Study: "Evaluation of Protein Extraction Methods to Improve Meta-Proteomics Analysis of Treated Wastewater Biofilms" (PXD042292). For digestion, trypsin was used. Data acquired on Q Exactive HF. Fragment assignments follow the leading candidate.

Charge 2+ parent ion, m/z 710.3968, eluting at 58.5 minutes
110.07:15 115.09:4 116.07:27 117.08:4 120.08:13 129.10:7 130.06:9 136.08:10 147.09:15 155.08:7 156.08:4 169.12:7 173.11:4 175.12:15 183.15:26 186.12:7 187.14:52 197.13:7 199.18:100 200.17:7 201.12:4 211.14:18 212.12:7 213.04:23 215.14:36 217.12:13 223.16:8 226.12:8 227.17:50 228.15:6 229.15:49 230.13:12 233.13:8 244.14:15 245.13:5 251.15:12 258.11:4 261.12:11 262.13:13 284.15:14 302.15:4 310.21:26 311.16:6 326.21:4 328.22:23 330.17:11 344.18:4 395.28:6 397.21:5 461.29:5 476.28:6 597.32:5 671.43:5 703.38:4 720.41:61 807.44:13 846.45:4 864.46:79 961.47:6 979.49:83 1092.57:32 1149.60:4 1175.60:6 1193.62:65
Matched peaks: 175.12 y1 | 476.28 y4 | 720.41 y6 | 807.44 y7 | 864.46 y8 | 979.49 y9 | 1092.57 y10 | 1193.62 y11 | 328.22 b3 | 703.38 y6-NH3 | 846.45 y8-H2O | 961.47 y9-H2O | 310.21 b3-H2O | 199.18 a2 | 197.13 IT-H2O internal | 215.14 IT internal | 330.17 TLD internal | 120.08 imm. F
Candidate sequences:
#1 LITLDGSPFSTLR (secure, 99%)
Modified residues: none; Chemical formula: C64H106N16O20; Theoretical neutral mass: 1418.7769 Da; Mass error: +1.5 ppm; Intensity explained: 52%; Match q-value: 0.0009; From protein: DNA protection during starvation protein (dps_1, A0A1B4XSA1); Protein's organism: Enterococcus faecalis; Measured neutral mass: 1418.779 Da